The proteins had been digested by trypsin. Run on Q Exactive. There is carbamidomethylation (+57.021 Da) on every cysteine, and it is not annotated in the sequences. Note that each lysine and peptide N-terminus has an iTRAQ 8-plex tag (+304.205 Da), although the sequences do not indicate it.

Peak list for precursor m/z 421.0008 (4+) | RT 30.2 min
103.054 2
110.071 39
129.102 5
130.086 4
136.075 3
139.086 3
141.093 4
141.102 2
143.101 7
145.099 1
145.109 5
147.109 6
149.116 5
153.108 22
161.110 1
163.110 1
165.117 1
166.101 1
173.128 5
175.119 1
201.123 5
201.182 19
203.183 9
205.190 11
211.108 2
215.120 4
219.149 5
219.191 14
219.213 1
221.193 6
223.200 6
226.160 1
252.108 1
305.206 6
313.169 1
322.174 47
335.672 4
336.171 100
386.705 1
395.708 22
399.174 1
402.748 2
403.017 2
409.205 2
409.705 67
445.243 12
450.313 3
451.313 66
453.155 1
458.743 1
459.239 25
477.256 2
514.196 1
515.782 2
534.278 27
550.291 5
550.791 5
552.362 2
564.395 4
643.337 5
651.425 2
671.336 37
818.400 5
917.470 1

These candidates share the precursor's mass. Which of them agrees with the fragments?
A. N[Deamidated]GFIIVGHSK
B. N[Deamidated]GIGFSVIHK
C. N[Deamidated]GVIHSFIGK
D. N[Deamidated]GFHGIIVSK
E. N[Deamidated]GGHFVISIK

E, i.e. N[Deamidated]GGHFVISIK. b and y ions with a match: 3 for A, 3 for B, 3 for C, 5 for D and 13 for E.

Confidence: secure, 98%
Identified fragments: 451.313 [y1] | 226.160 [y1++] | 564.395 [y2] | 651.425 [y3] | 477.256 [b2] | 534.278 [b3] | 671.336 [b4] | 336.171 [b4++] | 818.400 [b5] | 409.705 [b5++] | 917.470 [b6] | 459.239 [b6++] | 515.782 [b7++] | 550.291 [b8-H2O++] | 643.337 [a4] | 173.128 [int IS-CO] | 201.123 [int IS] | 252.108 [int GGH] | 399.174 [int GGHF] | 110.071 [imm. H] | 550.791 [b8-H2O++ isotope]